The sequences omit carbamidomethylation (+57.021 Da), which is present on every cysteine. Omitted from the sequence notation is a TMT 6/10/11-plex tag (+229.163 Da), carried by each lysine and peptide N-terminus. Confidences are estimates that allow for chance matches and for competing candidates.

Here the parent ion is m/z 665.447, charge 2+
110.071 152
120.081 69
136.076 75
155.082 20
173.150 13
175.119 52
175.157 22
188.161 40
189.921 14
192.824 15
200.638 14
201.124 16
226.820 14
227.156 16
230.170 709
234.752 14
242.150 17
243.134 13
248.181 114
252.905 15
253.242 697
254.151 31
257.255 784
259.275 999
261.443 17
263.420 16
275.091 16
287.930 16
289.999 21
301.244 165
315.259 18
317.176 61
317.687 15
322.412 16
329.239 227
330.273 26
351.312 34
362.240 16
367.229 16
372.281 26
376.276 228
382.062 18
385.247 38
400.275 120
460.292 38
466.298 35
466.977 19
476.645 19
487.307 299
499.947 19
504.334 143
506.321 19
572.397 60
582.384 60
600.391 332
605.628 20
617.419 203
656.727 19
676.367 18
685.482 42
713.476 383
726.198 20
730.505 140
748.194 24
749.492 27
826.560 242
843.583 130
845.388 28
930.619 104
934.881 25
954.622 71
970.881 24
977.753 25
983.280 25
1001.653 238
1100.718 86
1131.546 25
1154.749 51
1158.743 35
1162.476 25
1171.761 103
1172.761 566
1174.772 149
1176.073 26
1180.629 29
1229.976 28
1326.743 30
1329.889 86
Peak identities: y1 at 376.28, y2 at 504.33, y3 at 617.42, y4 at 730.51, y5 at 843.58, y6 at 930.62, y7 at 1001.65, b1 at 329.24, b2 at 400.28, b3 at 487.31, b4 at 600.39, b5 at 713.48, b6 at 826.56, b7 at 954.62, b4-H2O at 582.38, a1 at 301.24, a2 at 372.28, a4 at 572.40, a5 at 685.48, parent at 1329.89, int. ASLL at 385.25, whole tag at 230.17
Top candidate: VASLLLQK
How sure: very strong
Calculated monoisotopic mass: 1328.8797 Da
Share of listed intensity explained: 44%
Bonds covered: 7 of 7
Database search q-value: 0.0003
Source protein: Ankyrin (MGAL_10B052103, A0A8B6H9A3)
Protein positions: 536-543

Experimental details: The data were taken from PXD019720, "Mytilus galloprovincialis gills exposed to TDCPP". Species: Mytilus galloprovincialis. Sample details: run type: fraction series; material: gills; mixed conditions: control, solvent control (acetone) and TDCPP 10 µg/L at 7 and 28 days; extract: high pH reversed-phase peptide fraction; fraction: fraction 8. Enzymatic digestion was performed using trypsin. Instrument used: LTQ Orbitrap Elite.